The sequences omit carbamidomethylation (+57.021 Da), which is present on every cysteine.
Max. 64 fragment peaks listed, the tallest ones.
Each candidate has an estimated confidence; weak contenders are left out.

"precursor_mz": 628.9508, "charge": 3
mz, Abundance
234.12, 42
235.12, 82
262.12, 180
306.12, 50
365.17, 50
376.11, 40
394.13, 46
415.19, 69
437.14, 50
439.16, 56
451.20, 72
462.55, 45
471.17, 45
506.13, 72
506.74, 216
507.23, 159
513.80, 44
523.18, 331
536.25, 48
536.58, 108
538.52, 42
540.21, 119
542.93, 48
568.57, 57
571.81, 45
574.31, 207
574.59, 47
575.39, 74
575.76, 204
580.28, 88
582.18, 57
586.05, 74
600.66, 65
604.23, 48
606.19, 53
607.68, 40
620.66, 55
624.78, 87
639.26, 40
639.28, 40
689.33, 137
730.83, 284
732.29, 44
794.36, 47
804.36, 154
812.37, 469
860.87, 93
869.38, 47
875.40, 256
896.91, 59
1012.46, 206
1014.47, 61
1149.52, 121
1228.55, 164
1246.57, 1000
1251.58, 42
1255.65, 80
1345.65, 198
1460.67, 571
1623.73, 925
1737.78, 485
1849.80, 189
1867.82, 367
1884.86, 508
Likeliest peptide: FNYDVPHHADDYVHR
Match probability: 0.99
Could also be: none
Mods: none | Elemental formula: C85H113N25O25 | Theoretical neutral mass: 1883.8339 Da | Error: -1.8 ppm | Intensity explained: 65% | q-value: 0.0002 | Measured neutral mass: 1883.831 Da | Termini: one end was not made by the enzyme | Order not fixed by the main ion series: Y12-R15
Annotated peaks: y4 at 574.31, y5 at 689.33, y6 at 804.36, y7 at 875.40, y8 at 1012.46, y8++ at 506.74, y9 at 1149.52, y10 at 1246.57, y11 at 1345.65, y12 at 1460.67, y12++ at 730.83, y13 at 1623.73, y13++ at 812.37, y14 at 1737.78, y14++ at 869.38, b2 at 262.12, b4 at 540.21, b5 at 639.28, y10-H2O at 1228.55, y14-NH3++ at 860.87, b4-NH3 at 523.18, a2 at 234.12, internal-DDY at 394.13, internal-HADD at 439.16

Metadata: Sample from Caulobacter vibrioides NA1000. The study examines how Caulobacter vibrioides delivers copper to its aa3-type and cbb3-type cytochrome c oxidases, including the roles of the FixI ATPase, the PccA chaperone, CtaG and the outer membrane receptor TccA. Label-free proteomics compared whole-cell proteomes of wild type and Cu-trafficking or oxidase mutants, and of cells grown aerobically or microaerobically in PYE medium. Conditions of this sample: strain: NA1000; material: whole cells. The sample was digested using trypsin. Data acquired on timsTOF Pro.